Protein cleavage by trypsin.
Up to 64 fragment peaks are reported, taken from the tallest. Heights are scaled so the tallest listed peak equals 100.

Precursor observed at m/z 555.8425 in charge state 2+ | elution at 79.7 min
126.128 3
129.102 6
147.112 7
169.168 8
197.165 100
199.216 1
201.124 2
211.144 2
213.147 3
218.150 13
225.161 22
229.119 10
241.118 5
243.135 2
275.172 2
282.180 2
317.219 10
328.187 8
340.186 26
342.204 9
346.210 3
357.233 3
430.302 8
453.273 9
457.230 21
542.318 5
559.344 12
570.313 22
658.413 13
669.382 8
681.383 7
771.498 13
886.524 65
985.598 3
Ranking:
1. [Delta:H(2)C(2)]-VVDLVELVAK | 0.85
2. anything else | 0.15
Theoretical neutral mass: 1109.6696 Da; Error: +0.8 ppm; Intensity explained: 86%; Precursor neutral mass: 1109.670 Da; Order not fixed by the main ion series: none
Peak identities:
129.102	y1-H2O
147.112	y1
197.165	a2
201.124	y2-NH3
218.150	y2
225.161	b2
229.119	int. DL
243.135	int. EL
317.219	y3
328.187	int. VDL
340.186	b3
342.204	int. LVE
430.302	y4
453.273	b4
457.230	int. DLVE
542.318	y5-NH3
559.344	y5
658.413	y6
681.383	b6
771.498	y7
886.524	y8
985.598	y9